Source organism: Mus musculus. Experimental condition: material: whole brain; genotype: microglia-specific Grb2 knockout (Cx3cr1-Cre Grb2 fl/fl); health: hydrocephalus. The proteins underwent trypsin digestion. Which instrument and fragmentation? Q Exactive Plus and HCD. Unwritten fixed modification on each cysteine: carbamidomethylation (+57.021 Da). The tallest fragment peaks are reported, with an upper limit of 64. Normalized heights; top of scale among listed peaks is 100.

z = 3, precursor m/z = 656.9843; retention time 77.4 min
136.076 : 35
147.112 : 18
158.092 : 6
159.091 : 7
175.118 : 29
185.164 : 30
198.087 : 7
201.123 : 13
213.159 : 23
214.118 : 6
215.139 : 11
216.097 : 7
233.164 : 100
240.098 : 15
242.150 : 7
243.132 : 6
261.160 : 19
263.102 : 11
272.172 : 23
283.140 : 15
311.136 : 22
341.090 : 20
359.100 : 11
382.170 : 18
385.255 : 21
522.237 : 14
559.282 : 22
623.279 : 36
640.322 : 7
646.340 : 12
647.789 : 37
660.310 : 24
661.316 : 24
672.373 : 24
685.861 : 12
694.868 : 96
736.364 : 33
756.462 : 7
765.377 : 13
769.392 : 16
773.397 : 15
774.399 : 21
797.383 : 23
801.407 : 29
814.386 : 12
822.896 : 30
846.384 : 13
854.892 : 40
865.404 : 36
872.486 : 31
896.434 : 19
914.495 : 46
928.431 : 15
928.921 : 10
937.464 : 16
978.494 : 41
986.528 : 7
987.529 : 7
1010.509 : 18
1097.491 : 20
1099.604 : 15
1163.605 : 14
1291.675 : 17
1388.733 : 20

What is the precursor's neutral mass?
That works out to 1967.931 Da: (m/z − 1.00728) × 3.

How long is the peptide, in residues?
Number of residues: 17.

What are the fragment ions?
ion	m/z
y1	175.118
y4	522.237
y5	623.279
y6	736.364
y7	865.404
y8	978.494
y10	1163.605
y14^2+	797.383
y15^2+	854.892
y16^2+	928.431
b2	261.160
y1-17	158.092
y5-64	559.282
y7-64	801.407
y8-64	914.495
y10-64	1099.604
y14-64^2+	765.377
y15-64^2+	822.896
y15-17^2+	846.384
a2	233.164

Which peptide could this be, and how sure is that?
LFDSNNDGKLELTEM(+15.99)AR (99%)